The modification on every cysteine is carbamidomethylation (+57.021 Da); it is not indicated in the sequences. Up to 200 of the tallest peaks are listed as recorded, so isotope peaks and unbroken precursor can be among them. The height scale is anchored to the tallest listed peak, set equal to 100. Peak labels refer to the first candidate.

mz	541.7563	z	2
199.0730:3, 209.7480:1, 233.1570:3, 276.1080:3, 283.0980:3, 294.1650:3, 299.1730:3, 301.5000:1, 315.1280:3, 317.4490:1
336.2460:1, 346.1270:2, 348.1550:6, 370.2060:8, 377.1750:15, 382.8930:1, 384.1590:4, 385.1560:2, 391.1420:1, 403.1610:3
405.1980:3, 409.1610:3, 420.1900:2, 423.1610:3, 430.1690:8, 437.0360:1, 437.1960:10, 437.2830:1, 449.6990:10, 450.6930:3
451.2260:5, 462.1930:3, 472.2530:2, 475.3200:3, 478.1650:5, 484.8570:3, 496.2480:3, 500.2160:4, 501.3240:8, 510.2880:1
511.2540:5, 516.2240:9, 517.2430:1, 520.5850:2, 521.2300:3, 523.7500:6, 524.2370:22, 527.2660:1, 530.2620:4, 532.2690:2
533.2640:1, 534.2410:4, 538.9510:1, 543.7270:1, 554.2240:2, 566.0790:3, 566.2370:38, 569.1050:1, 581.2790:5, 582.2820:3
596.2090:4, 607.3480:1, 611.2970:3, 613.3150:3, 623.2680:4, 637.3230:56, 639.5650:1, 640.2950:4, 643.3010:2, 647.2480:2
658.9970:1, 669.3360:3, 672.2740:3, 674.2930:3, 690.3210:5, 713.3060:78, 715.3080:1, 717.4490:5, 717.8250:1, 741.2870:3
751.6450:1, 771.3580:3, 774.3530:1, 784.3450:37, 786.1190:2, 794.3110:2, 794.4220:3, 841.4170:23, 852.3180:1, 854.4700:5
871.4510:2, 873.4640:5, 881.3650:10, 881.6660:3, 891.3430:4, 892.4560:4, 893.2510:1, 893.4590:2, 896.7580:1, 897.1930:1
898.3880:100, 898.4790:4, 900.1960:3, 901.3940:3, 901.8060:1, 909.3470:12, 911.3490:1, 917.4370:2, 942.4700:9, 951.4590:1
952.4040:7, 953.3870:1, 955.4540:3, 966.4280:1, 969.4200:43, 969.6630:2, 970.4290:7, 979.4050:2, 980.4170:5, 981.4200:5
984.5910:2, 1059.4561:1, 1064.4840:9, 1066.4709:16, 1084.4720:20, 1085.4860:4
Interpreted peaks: 437.1960 y(3) | 566.2370 y(4) | 713.3060 y(5) | 784.3450 y(6) | 898.3880 y(7) | 449.6990 y(7)++ | 969.4200 y(8) | 299.1730 b(3) | 370.2060 b(4) | 348.1550 y(5)-H2O++ | 384.1590 y(6)-NH3++ | 881.3650 y(7)-NH3 | 952.4040 y(8)-NH3 | 462.1930 int(NAFE) | 970.4290 y(8) isotope
Interpretation: LANAFEMMR (prob. 0.99)
Modifications: none
Calculated monoisotopic mass: 1081.5049 Da
Mass error: -6.3 ppm
Organism: Periconia digitata
Neutral mass: 1081.498 Da

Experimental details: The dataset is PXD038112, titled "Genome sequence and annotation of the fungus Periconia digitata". Sample source (organism): Periconia digitata. The proteins were cleaved with trypsin. For these measurements the instrument was timsTOF Pro.